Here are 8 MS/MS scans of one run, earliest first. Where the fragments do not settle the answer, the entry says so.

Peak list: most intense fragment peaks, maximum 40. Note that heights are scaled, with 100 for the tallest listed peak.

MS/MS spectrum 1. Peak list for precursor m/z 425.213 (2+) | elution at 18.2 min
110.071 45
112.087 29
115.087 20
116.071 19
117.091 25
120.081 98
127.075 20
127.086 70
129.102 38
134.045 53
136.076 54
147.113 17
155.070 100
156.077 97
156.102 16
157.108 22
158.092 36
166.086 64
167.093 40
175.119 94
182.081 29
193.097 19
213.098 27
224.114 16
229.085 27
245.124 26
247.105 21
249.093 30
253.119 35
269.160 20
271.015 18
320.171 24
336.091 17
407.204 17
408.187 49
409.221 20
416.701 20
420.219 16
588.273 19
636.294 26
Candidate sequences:
1) (+57.02)-RSESASR 0.35
2) none of these 0.65
Fragment annotation: imm R-NH3 112.087, y1-H2O 157.108, y1-NH3 158.092, y1 175.119, y2-NH3 245.124, p-NH3++ 416.701, y4 420.219, b5 588.273, y6 636.294

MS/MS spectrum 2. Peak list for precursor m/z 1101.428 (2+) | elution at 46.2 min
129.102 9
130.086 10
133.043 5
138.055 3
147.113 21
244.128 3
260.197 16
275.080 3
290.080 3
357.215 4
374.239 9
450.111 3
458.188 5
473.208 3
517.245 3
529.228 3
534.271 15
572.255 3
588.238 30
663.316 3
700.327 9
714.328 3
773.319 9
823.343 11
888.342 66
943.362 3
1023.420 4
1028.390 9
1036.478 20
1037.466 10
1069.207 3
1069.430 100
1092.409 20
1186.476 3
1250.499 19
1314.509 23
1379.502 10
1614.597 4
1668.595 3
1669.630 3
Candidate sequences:
1) (+57.02)-GSDRDGGADGM(+15.99)SAEC(+57.02)EC(+57.02)NIK 0.75
2) none of these 0.25
Fragment annotation: y1-H2O 129.102, y1-NH3 130.086, imm C(cam) 133.043, y1 147.113, y2 260.197, internal C(+57.02)N 275.080, internal EC(+57.02) 290.080, y3-NH3 357.215, y3 374.239, internal C(+57.02)EC(+57.02) 450.111, b4 473.208, y4-NH3 517.245, y4 534.271, b5 588.238, y5 663.316, b8 773.319, y6 823.343, b9 888.342, y17++ 943.362, y8 1023.420, b19++ 1028.390, p-CH4SO++ 1069.430, b11 1092.409, b13-CH4SO 1186.476, y11 1314.509, b14 1379.502, y15 1614.597, b16 1668.595

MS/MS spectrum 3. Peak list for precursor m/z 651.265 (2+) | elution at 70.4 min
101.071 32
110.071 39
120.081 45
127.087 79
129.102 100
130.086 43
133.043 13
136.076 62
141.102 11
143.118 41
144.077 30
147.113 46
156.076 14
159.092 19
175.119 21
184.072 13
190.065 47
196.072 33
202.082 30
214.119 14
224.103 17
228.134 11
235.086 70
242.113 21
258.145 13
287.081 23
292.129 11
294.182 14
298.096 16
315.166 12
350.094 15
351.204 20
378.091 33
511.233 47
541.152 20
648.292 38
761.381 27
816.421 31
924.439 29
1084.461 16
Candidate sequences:
1) (+57.02)-C(+57.02)C(+57.02)YLHC(+57.02)GFK 0.90
Chemical formula: C55H80N16O15S3
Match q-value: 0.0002
Source protein: WAP four-disulfide core domain protein 12 (WFDC12, Q8WWY7)
Residues: 61-69
Species: Homo sapiens
Order not fixed by the main ion series: none
Fragment annotation: imm H 110.071, imm F 120.081, y1-H2O 129.102, y1-NH3 130.086, imm C(cam) 133.043, imm Y 136.076, y1 147.113, a1 190.065, y2 294.182, internal HC(+57.02) 298.096, a2 350.094, y3 351.204, b2 378.091, y4 511.233, b3 541.152, y5 648.292, y6 761.381, y7 924.439, y8 1084.461

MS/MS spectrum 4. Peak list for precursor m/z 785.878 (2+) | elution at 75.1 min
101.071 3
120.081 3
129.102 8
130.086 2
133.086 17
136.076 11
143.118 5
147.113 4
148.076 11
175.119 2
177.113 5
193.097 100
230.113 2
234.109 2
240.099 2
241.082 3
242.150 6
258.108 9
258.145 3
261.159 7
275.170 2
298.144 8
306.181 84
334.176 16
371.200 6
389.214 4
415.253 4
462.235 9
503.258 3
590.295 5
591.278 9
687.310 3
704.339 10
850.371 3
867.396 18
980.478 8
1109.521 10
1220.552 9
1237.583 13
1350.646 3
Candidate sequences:
1) (+57.02)-YLQEIYNSNNQK 0.70
2) none of these 0.30
Fragment annotation: imm Q 101.071, y1-H2O 129.102, y1-NH3 130.086, imm Y 136.076, y1 147.113, a1 193.097, internal QE-CO 230.113, internal QE-H2O 240.099, internal LQ 242.150, internal QE 258.108, y2-NH3 258.145, y2 275.170, a2 306.181, b2 334.176, y3 389.214, b3 462.235, y4 503.258, y5 590.295, b4 591.278, y6-NH3 687.310, y6 704.339, y7-NH3 850.371, y7 867.396, y8 980.478, y9 1109.521, y10-NH3 1220.552, y10 1237.583

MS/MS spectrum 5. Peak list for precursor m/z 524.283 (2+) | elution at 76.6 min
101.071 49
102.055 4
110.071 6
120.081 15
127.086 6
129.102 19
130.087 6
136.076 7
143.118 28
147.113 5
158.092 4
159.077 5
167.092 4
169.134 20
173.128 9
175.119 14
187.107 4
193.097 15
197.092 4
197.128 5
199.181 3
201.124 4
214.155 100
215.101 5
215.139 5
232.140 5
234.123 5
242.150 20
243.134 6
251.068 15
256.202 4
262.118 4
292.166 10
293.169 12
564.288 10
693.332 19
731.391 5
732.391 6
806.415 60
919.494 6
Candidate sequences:
1) (+57.02)-AILEQNFR 0.85
2) none of these 0.15
Chemical formula: C46H74N14O14
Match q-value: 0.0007
Source protein: Tripartite motif-containing protein 29 (TRIM29, Q14134)
Residues: 308-315
Species: Homo sapiens
Order not fixed by the main ion series: Q5-F7
Fragment annotation: a1 101.071, imm E 102.055, imm F 120.081, y1-NH3 158.092, y1 175.119, a2 214.155, internal LE-CO 215.139, internal NF-CO 234.123, b2 242.150, internal LE 243.134, internal NF 262.118, y4 564.288, y5 693.332, y6 806.415, y7 919.494

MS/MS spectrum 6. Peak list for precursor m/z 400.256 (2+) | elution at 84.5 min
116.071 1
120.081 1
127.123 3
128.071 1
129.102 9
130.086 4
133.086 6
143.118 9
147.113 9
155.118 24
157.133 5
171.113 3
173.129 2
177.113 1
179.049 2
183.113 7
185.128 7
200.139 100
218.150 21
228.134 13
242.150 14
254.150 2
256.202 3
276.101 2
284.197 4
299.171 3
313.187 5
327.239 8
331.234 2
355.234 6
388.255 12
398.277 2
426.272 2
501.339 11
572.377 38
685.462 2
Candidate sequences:
1) (+57.02)-GLALGIAK 0.85
2) none of these 0.15
Chemical formula: C36H66N10O10
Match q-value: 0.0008
Source protein: Glutathione synthetase (GSS, P48637)
Residues: 187-194
Species: Homo sapiens
Order not fixed by the main ion series: none
Fragment annotation: y1-H2O 129.102, y1-NH3 130.086, internal LG-CO 143.118, y1 147.113, internal LA-CO 157.133, internal LG 171.113, internal LA 185.128, a2 200.139, y2 218.150, b2 228.134, internal ALG 242.150, internal LGI 284.197, b3 299.171, y3 331.234, internal LALG 355.234, y4 388.255, y5 501.339, y6 572.377, y7 685.462

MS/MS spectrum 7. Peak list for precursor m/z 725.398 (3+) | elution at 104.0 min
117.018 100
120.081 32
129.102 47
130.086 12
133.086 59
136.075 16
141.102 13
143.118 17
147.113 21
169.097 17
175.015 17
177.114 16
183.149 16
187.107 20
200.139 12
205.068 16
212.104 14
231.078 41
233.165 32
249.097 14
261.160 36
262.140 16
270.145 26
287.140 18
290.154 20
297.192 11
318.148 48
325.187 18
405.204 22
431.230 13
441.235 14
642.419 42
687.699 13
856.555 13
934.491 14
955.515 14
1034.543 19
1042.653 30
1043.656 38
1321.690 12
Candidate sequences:
1) IPGGLSEAKPATPE(-18.01)IQEIVDK 0.15
2) IPGGLSEAKPATPEIQE(-18.01)IVDK 0.15
3) none of these 0.70
Fragment annotation for the first candidate: y1-H2O 129.102, y1-NH3 130.086, y1 147.113, a2 183.149, y2 262.140, a4 297.192, b4 325.187, y20+++ 687.699, y8 955.515, y9-H2O 1034.543, y12 1321.690

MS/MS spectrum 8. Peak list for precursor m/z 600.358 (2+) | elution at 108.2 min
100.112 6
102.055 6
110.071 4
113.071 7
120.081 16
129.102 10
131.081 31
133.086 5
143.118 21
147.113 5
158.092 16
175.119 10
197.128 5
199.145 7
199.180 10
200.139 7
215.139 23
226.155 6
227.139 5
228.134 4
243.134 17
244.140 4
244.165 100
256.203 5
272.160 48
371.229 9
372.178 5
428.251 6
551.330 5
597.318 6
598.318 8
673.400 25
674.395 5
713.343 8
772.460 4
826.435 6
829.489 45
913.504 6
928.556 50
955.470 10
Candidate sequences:
1) (+57.02)-TLVGVGASLGLR 0.25
2) none of these 0.75
Fragment annotation: a1 131.081, y1-NH3 158.092, y1 175.119, internal VGA 228.134, a2 244.165, b2 272.160, b3 371.229, b4 428.251, y7 673.400, y8 772.460, y9 829.489, y10 928.556

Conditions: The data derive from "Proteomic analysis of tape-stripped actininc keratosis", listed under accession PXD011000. Material from Homo sapiens was analysed. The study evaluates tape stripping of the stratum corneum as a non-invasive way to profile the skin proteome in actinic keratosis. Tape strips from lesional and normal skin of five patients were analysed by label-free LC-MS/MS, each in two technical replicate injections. Tape-stripped stratum corneum; RapiGest extraction with sonication and heating, TCEP reduction, iodoacetamide alkylation, trypsin digestion, Oasis HLB desalting; label-free LC-MS/MS on Q Exactive. The protease here was trypsin. The spectra come from Q Exactive, and fragmentation was by HCD.